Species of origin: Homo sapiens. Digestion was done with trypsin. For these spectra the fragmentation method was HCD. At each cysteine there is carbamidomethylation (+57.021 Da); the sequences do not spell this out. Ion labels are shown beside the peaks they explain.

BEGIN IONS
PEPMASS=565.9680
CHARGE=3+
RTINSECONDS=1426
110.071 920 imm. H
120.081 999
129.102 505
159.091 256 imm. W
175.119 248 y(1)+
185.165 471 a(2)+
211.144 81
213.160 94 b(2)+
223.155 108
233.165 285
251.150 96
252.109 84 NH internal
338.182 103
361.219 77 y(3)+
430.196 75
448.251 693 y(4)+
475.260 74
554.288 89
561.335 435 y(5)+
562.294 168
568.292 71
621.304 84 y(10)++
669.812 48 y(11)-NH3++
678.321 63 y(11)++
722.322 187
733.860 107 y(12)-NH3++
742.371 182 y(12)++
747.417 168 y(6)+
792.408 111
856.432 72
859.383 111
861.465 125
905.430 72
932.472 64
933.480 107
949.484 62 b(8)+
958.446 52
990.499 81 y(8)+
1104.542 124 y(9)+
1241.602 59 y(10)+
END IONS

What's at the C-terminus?
Arginine, written R.

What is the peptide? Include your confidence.
IVKNHNENWLSVSR
Conf.: 0.99

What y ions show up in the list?
y1, y3, y4, y5, y6, y8, y9, y10, y11 and y12.

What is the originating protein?
Rho GTPase-activating protein 35 (ARHGAP35, Q9NRY4), residues 284 to 297.